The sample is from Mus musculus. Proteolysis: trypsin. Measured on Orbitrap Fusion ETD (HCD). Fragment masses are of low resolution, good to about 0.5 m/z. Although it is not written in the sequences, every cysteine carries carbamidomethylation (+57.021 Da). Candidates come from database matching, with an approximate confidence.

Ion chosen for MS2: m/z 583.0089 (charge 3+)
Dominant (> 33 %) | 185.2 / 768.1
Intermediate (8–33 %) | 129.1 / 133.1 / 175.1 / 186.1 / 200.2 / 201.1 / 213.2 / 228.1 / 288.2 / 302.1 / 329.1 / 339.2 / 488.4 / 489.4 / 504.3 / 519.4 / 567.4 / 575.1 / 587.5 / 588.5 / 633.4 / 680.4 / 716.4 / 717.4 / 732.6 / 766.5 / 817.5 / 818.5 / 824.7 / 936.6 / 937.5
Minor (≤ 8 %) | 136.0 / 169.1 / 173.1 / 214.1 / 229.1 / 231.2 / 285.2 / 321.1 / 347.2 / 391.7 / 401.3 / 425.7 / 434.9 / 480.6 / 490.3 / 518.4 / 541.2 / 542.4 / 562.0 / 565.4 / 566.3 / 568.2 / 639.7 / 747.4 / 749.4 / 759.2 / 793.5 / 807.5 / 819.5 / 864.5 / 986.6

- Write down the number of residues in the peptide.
  16 residues long.

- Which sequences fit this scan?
  1. VLAGQEYAAKIINTKK | secure, 99%

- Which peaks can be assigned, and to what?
  - 716.4: y6
- 986.6: y9
- 732.6: y13 2+
- 768.1: y14 2+
- 824.7: y15 2+
- 213.2: b2
- 129.1: y1-H2O
- 185.2: a2
- 136.0: Y immonium
- 717.4: y6 13C

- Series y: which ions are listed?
  y6, y9, y13, y14 and y15.

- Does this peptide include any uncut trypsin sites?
  2 missed, following K10 and K15.

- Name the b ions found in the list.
  b2.

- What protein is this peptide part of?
  Calcium/calmodulin-dependent protein kinase type II subunit alpha (Camk2a, P11798), residues 33 to 48.